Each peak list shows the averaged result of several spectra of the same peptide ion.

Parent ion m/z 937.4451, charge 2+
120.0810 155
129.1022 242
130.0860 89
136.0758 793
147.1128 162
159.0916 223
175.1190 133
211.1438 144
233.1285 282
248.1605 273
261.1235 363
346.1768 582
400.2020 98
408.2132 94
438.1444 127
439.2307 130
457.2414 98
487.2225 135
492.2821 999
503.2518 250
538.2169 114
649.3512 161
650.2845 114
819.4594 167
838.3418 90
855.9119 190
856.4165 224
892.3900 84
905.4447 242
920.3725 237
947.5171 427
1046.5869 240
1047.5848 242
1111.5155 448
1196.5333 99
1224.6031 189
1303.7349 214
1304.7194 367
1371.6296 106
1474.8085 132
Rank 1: YPLEM[Oxidation]IGDFNWPFTK
Est. probability: 99%
Mods: oxidation on M5
Molecular formula: C90H124N18O24S
Calculated mass: 1872.8757 Da
From protein: Phosphatase NudJ (nudJ, P0AEI6)
Residues: 136-150
Organism: Escherichia coli
Ion assignments:
120.0810 155 imm F
129.1022 242 y1-H2O
130.0860 89 y1-NH3
136.0758 793 imm Y
147.1128 162 y1
159.0916 223 imm W
175.1190 133 ?
211.1438 144 int. PL
233.1285 282 a2
248.1605 273 y2
261.1235 363 b2
346.1768 582 int. PFT
400.2020 98 ?
408.2132 94 ?
438.1444 127 ?
439.2307 130 ?
457.2414 98 ?
487.2225 135 int. PLEM[Oxidation]
492.2821 999 y4
503.2518 250 b4
538.2169 114 ?
649.3512 161 ?
650.2845 114 b5
819.4594 167 ?
838.3418 90 ?
855.9119 190 y14(2+)
856.4165 224 y14(2+) isotope
892.3900 84 ?
905.4447 242 parent-CH4SO(2+)
920.3725 237 ?
947.5171 427 ?
1046.5869 240 ?
1047.5848 242 ?
1111.5155 448 y9
1196.5333 99 b10
1224.6031 189 y10
1303.7349 214 ?
1304.7194 367 ?
1371.6296 106 y11
1474.8085 132 ?

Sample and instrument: Organism of origin: Escherichia coli. Frag. method: HCD.